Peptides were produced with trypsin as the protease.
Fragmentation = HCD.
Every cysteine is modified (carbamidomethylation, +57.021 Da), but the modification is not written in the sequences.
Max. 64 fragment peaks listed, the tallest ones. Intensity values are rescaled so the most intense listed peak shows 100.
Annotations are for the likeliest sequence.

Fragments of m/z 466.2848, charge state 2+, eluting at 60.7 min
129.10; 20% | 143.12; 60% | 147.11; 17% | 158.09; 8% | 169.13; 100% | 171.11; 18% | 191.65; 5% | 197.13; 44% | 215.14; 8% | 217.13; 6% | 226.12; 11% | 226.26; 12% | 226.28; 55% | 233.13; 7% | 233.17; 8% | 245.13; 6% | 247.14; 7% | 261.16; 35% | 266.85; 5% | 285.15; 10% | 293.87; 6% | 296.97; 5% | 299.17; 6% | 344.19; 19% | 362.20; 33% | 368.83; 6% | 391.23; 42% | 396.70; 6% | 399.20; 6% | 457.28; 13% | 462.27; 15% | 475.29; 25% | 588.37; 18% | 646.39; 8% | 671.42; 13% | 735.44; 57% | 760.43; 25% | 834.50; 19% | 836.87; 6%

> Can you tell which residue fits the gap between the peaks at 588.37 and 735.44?
gap=147.07; residue=phenylalanine (F); residue mass=147.07

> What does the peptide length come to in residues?
It contains 8 residues.

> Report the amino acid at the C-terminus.
K, that is, lysine.

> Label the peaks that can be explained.
| m/z | ion |
|---|---|
| 147.11 | y1+ |
| 261.16 | y2+ |
| 362.20 | y3+ |
| 475.29 | y4+ |
| 588.37 | y5+ |
| 735.44 | y6+ |
| 834.50 | y7+ |
| 197.13 | b2+ |
| 344.19 | b3+ |
| 457.28 | b4+ |
| 671.42 | b6+ |
| 129.10 | y1-H2O+ |
| 169.13 | a2+ |
| 215.14 | internal-IT |
| 247.14 | internal-VF |

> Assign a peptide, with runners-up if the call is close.
1) PVFIITNK (high, 99%)

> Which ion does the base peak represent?
m/z 169.13, ion a2+, the first 2 residues (PV), charge 1+, minus CO.

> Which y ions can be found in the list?
y1, y2, y3, y4, y5, y6 and y7.